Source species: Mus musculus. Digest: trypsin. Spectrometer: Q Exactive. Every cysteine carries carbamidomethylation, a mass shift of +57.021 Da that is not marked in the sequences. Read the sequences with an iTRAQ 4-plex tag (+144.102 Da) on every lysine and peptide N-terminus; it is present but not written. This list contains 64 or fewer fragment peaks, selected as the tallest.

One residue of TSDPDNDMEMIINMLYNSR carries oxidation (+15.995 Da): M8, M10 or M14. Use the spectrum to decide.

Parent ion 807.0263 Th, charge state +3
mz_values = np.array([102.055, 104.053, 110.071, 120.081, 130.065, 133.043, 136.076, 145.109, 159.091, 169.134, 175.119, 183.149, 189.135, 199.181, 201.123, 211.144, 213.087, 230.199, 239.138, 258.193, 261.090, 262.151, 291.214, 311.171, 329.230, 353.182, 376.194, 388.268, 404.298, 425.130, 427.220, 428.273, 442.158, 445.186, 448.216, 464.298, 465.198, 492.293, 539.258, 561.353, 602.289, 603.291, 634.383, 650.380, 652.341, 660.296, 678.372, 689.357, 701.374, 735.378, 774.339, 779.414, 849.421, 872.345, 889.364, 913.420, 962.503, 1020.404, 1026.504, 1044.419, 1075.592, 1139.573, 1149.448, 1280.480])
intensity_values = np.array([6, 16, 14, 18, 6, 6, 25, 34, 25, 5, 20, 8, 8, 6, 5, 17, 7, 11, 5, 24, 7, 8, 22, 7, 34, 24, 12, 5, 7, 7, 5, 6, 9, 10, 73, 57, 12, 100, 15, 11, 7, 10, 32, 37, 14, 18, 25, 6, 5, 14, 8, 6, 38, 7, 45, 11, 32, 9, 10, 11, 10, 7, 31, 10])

It sits on M14: TSDPDNDMEMIINM[Oxidation]LYNSR. There is a fit between y7 at 913.420, y8 at 1026.504 and b10 at 1280.480 and M14, and none between y7 at 913.420, y8 at 1026.504 and b10 at 1280.480 and M10. Evidence: y7 at 913.420, b9 at 1149.448 and b10 at 1280.480. Fits M14. Does not fit M8.

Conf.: confident, 99%
Fragment assignments:
Imm-E: 102.055
Imm-M: 104.053
Imm-Y: 136.076
whole tag: 145.109
y1: 175.119
y2: 262.151
y3: 376.194
int. DPDN: 442.158
b3: 448.216
y4: 539.258
y5: 652.341
b5: 660.296
y6-64: 735.378
b6: 774.339
y7-64: 849.421
b7-17: 872.345
b7: 889.364
y7: 913.420
y8-64: 962.503
b8: 1020.404
y8: 1026.504
y9-64: 1075.592
b9: 1149.448
b10: 1280.480